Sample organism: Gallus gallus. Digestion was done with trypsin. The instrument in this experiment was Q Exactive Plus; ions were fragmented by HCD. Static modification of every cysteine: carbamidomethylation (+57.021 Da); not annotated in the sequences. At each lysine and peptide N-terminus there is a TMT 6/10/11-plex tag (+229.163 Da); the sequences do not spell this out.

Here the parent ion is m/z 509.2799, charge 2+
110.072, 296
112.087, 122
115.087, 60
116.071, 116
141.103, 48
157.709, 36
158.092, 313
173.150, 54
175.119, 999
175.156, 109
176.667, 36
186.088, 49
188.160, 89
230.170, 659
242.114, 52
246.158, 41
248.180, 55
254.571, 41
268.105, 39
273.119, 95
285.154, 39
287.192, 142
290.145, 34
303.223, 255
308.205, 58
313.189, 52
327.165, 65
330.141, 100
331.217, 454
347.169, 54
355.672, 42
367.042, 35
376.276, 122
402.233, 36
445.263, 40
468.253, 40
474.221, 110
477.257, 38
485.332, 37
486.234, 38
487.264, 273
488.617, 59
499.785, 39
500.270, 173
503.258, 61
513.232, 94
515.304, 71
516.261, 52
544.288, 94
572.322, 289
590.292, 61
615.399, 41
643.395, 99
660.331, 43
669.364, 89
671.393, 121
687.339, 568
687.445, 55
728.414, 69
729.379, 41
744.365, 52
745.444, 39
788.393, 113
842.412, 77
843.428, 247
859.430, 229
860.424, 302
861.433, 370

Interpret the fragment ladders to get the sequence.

From precursor m/z 509.2799 and charge 2+, the neutral mass comes to 1016.545 Da.

Reading from the C-terminal end, the y series starts at water plus a proton (19.018):
y1 175.119: +156.101 = R
y2 290.145: +115.026 = D
y3 347.169: +57.024 = G
y ion 503.258: +156.089 = tentatively R, or G + V, order unknown
y ion 590.292: +87.034 = S
y ion 687.339: +97.047 = P
Final y -> MH+: 330.21 = T with the terminal +229.16

b ions: N-terminus first, starting mass one proton (1.007):
b1 331.217: +330.210 = T with the terminal +229.16
b3 515.304: +184.087 = tentatively P + S, order unknown
b4 572.322: +57.018 = G
b5 671.393: +99.071 = V
b6 728.414: +57.021 = G
b7 843.428: +115.014 = D
Last b -> MH+ - H2O (whole peptide): 156.11 = R

We match the spectrum to TPSGVGDR, calculated mass 1016.545 Da.

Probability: 99%
Interpreted peaks:
112.087,immonium R-NH3
158.092,y1-NH3+
175.119,y1+
230.170,tag ion
242.114,int PSG
273.119,y2-NH3+
290.145,y2+
303.223,a1+
330.141,y3-NH3+
331.217,b1+
347.169,y3+
486.234,y5-NH3+
500.270,precursor-H2O++
503.258,y5+
513.232,int PSGVGD
515.304,b3+
572.322,b4+
590.292,y6+
643.395,a5+
671.393,b5+
687.339,y7+
728.414,b6+
843.428,b7+